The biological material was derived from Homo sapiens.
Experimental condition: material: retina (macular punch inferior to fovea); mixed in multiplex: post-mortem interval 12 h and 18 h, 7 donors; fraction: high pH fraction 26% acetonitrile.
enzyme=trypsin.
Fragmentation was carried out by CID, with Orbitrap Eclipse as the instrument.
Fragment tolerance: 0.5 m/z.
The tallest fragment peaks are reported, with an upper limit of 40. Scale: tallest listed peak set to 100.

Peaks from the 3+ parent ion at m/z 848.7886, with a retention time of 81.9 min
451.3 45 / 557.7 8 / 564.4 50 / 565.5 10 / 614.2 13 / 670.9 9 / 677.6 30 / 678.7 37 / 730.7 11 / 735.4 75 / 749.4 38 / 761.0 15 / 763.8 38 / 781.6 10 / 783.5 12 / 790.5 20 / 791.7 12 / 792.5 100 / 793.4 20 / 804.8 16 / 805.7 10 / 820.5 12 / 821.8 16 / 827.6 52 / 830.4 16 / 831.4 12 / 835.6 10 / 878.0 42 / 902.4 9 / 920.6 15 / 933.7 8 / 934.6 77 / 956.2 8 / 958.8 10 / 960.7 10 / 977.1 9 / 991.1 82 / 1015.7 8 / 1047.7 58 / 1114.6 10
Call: [TMTpro]-DM[Oxidation]TDISHGYEDLGLLLK[TMTpro] 99%
Modifications: a TMTpro tag on the N-terminus, oxidation on M2 and a TMTpro tag on K17
Elemental formula: C100[13C]14H184N22[15N]4O36S
Monoisotopic mass: 2543.3438 Da
Intensity explained: 52%
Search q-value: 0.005
Precursor neutral mass: 2543.344 Da
Order taken from the database: D1-D4, I5-S6, H7-Y9, L12-G13
Fragment ions: 451.3 = y1, 564.4 = y2, 565.5 = y2 isotope, 670.9 = b9^2+, 677.6 = y3, 735.4 = b10^2+, 781.6 = y11^2+, 783.5 = b4, 790.5 = y4, 791.7 = y4 isotope, 878.0 = b13^2+, 934.6 = b14^2+, 960.7 = y6, 991.1 = b15^2+, 1047.7 = b16^2+